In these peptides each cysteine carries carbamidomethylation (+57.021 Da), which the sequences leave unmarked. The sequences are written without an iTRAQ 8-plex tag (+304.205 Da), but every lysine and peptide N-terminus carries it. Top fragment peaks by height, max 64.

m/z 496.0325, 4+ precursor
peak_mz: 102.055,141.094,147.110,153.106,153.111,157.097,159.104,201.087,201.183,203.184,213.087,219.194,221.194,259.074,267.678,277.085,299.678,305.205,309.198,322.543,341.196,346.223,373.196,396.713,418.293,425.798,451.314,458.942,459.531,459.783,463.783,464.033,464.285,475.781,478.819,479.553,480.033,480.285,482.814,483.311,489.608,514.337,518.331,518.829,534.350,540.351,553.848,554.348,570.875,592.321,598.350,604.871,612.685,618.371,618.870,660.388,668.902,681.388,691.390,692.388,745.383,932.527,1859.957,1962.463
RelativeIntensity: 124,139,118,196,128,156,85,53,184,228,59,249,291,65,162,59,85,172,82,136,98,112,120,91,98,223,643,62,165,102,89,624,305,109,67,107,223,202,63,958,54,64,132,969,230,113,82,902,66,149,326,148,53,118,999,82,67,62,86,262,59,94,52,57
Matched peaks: {"102.06": "Imm-E", "201.09": "int AE", "259.07": "int EM(+15.99)-H2O", "267.68": "y2-CH4SO++", "277.09": "int EM(+15.99)", "299.68": "y2++", "305.21": "tag ion", "341.20": "y3-CH4SO++", "373.20": "y3++", "418.29": "b1", "425.80": "b2++", "451.31": "y1", "480.03": "prec-CH4SO++++", "480.29": "prec-CH4SO++++ isotope", "483.31": "b3++", "518.83": "b4++", "534.35": "y2-CH4SO", "554.35": "b5++", "598.35": "y2", "618.87": "b6++", "681.39": "y3-CH4SO", "692.39": "b7++", "745.38": "y3"}
Putative peptide: LKDAAEM(+15.99)M(+15.99)K
Reliability: 0.99
Other contenders: none
Mods: oxidation on M7 and oxidation on M8
Elemental formula: C64[13C]21H149N20[15N]3O25S2
Calculated monoisotopic mass: 1980.1152 Da
Residues whose order the peaks leave open: none

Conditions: Source species: Phaeodactylum tricornutum. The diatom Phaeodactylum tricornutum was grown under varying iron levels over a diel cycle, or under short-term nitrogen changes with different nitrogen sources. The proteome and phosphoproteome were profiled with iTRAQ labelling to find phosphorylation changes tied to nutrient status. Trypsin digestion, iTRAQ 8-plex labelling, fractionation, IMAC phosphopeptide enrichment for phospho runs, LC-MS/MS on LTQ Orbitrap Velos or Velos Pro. Recorded for this sample: material: cells; fraction: fraction 2. The instrument used was LTQ Orbitrap Velos.